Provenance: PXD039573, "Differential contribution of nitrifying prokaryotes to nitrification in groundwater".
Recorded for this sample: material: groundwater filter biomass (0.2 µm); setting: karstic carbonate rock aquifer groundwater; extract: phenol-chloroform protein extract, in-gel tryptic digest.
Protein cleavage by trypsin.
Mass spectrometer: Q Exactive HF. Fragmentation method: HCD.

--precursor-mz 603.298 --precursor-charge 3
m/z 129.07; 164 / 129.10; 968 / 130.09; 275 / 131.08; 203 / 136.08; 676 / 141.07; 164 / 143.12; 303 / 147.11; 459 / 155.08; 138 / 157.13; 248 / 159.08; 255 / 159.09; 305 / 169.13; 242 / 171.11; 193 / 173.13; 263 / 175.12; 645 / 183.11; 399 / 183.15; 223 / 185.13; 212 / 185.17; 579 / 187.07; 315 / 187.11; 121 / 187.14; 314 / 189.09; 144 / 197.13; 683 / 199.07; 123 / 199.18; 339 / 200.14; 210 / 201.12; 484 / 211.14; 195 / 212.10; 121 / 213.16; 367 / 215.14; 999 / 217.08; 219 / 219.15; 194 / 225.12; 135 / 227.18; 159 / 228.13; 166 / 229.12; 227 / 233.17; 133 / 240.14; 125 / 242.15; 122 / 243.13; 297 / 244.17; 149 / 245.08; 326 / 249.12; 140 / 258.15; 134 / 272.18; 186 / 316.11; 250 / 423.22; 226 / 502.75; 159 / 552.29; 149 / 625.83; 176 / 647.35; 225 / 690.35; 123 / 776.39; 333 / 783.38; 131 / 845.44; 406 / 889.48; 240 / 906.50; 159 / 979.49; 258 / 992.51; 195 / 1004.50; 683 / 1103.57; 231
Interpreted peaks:
175.12 → y1
647.35 → y5
776.39 → y6
889.48 → y7
1004.50 → y8
502.75 → y8 2+
1103.57 → y9
552.29 → y9 2+
625.83 → y10 2+
690.35 → y11 2+
783.38 → y13 2+
243.13 → b2
225.12 → b2-H2O
215.14 → a2
316.11 → internal ADE
Call: EIADEFVDLEENTKR [high]
Mods: none | Elemental formula: C77H122N20O30 | Matched intensity: 27% | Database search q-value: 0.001 | Precursor neutral mass: 1806.872 Da | Residues the ladder does not order: E1-I2, A3-D4, E11-K14